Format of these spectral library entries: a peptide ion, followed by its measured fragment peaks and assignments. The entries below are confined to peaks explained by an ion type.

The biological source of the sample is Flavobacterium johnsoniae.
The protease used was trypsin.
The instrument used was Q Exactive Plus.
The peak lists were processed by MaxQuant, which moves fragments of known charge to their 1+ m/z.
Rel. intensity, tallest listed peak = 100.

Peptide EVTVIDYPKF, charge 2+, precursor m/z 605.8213
84.045=4 = E-H2O immonium
84.081=4 = K-NH3 immonium
86.097=32 = L/I immonium
102.055=11 = a1
120.081=14 = F immonium
136.076=6 = Y immonium
201.123=100 = a2
211.106=10 = b2-H2O
226.155=64 = internal PK
229.118=21 = b2
294.181=14 = y2
312.155=32 = b3-H2O
328.186=3 = internal VID
330.165=8 = b3
389.220=6 = internal YPK
391.234=82 = y3
411.224=18 = b4-H2O
429.234=7 = b4
554.297=25 = y4
669.322=29 = y5
782.407=58 = y6
881.473=15 = y7
982.522=43 = y8
Match confidence: 99%

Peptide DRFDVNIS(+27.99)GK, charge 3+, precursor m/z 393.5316
84.081=25 = K-NH3 immonium
86.097=60 = L/I immonium
87.056=15 = N immonium
88.039=4 = a1
120.081=19 = F immonium
129.102=28 = y1-H2O
130.086=11 = y1-NH3
147.113=15 = y1
187.107=3 = y2-NH3
204.134=10 = y2
255.107=3 = b2-NH3
272.135=6 = b2
301.150=18 = y3-H2O
319.159=19 = y3
432.241=3 = y4
529.260=16 = y5-NH3
534.230=100 = b4
546.287=9 = y5
633.296=11 = b5
747.336=9 = b6
Match confidence: 90%